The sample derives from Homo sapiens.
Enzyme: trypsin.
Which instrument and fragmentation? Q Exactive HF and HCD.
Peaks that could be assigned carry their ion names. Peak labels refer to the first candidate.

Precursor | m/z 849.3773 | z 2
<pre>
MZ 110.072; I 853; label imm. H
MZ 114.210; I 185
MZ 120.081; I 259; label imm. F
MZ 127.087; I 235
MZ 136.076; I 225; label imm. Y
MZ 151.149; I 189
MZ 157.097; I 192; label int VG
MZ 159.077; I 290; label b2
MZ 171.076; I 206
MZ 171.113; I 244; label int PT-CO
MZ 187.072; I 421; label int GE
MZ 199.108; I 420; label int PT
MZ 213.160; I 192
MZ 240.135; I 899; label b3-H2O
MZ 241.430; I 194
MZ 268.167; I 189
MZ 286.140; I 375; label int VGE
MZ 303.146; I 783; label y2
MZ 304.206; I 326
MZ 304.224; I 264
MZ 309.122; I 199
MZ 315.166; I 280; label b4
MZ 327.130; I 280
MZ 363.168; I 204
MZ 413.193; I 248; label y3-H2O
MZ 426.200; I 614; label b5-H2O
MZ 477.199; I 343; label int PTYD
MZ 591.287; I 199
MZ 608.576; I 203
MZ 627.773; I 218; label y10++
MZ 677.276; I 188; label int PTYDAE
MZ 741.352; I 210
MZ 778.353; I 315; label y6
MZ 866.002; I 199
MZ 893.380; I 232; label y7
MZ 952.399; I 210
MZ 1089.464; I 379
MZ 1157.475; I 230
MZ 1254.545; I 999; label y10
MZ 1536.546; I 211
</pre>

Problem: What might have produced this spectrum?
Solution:
#1 GTVGEPTYDAEFQHF: 0.99

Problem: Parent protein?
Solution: Cytoplasmic dynein 1 heavy chain 1 (DYNC1H1, Q14204), residues 3894 to 3908.

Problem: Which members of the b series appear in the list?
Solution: b2 and b4.

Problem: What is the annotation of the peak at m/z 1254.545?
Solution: Ion y10 is the peak at m/z 1254.545: the last 10 residues (PTYDAEFQHF), charge 1+.

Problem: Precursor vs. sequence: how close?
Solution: The error is +1.8 ppm, given a calculated m/z of 849.3757.